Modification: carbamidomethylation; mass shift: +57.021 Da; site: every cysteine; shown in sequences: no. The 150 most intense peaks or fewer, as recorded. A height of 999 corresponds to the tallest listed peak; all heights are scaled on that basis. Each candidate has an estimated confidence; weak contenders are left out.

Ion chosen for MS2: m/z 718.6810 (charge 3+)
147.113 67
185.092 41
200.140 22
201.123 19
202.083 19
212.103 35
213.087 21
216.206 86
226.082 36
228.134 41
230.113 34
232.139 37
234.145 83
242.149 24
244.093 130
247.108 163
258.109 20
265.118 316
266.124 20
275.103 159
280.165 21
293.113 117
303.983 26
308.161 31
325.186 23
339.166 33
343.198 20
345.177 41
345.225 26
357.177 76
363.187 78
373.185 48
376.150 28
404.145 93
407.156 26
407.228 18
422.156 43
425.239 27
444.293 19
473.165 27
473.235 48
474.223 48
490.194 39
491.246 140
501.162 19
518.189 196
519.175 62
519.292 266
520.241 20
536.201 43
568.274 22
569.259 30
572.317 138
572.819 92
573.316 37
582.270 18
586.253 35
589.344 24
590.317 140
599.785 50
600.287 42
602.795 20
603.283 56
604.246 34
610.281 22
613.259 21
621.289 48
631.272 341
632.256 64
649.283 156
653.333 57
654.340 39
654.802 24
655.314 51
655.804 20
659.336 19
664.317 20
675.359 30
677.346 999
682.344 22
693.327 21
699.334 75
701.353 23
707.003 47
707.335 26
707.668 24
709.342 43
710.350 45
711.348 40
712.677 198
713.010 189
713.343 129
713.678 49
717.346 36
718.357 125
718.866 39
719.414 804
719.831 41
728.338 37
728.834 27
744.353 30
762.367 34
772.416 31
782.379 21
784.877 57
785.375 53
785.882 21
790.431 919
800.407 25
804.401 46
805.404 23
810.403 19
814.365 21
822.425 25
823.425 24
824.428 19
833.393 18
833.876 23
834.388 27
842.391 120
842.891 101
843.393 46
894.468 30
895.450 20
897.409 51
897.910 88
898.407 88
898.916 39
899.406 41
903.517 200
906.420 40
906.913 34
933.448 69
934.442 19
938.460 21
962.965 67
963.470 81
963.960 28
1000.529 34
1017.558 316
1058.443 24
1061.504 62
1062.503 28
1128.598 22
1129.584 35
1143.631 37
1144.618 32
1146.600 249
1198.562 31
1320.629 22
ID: QTLQDIEQHQEEACVIGR (firm, 99%)
Modified residues: only the fixed ones; Calculated mass: 2153.0171 Da; Precursor error: +1.9 ppm; Bond coverage: 13 of 17; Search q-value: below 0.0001; Protein: Trifunctional purine biosynthetic protein adenosine-3 (GART, Q59A32); Location: 748-765; Neutral mass: 2153.021 Da; Residues the ladder does not order: Q1-T2, E7-Q8, A13-C14, G17-R18
Peak labels:
mz,ion
232.139,y2
345.225,y3
444.293,y4
675.359,y6
804.401,y7
933.448,y8
1061.504,y9
1198.562,y10
599.785,y10²⁺
728.338,y12²⁺
784.877,y13²⁺
842.391,y14²⁺
906.420,y15²⁺
962.965,y16²⁺
230.113,b2
343.198,b3
654.802,y11-H2O²⁺
833.393,y14-H2O²⁺
833.876,y14-NH3²⁺
897.409,y15-H2O²⁺
897.910,y15-NH3²⁺
212.103,b2-H2O
213.087,b2-NH3
325.186,b3-H2O
568.274,b5-H2O
569.259,b5-NH3
682.344,b6-NH3
810.403,b7-H2O
938.460,b8-H2O
712.677,prec-H2O³⁺
600.287,y10²⁺+i
713.010,prec-H2O³⁺+i
713.343,prec-H2O³⁺+2i
713.678,prec-H2O³⁺+3i
728.834,y12²⁺+i
785.375,y13²⁺+i
785.882,y13²⁺+2i
805.404,y7+i
842.891,y14²⁺+i
843.393,y14²⁺+2i
898.407,y15-NH3²⁺+i
898.916,y15-NH3²⁺+2i
963.470,y16²⁺+i
1062.503,y9+i
Looks chimeric with: QAHLCVLASNCDEPM(+15.99)YVK [z=3] - y1 147.113, y5 653.333, b6 709.342, y6 782.379, b7 822.425

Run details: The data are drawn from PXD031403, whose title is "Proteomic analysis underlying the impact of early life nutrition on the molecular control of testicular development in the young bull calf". The origin of the sample is Bos taurus. Peptides were produced with trypsin as the protease. Spectra were recorded on Q Exactive using HCD fragmentation.